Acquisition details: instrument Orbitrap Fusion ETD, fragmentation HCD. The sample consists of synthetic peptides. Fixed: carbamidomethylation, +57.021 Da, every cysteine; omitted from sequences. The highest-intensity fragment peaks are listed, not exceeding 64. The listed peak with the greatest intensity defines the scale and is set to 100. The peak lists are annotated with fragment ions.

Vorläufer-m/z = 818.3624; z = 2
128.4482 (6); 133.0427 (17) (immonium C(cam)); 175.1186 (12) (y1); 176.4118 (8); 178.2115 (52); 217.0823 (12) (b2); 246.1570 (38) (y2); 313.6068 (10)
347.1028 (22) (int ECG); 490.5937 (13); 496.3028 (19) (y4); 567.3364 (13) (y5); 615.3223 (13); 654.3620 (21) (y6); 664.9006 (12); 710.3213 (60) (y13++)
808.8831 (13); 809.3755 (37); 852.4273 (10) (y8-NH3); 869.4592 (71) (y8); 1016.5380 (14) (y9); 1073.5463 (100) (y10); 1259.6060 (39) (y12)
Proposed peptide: SECGEGFSQSAHLAR [firm, 99%]
Precursor error: -0.3 ppm
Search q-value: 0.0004
Measured neutral mass: 1634.710 Da
Peptide ends: one end was not made by the enzyme
Order not shown by the fragments: S1-E2, G4-E5, S8-Q9, H12-L13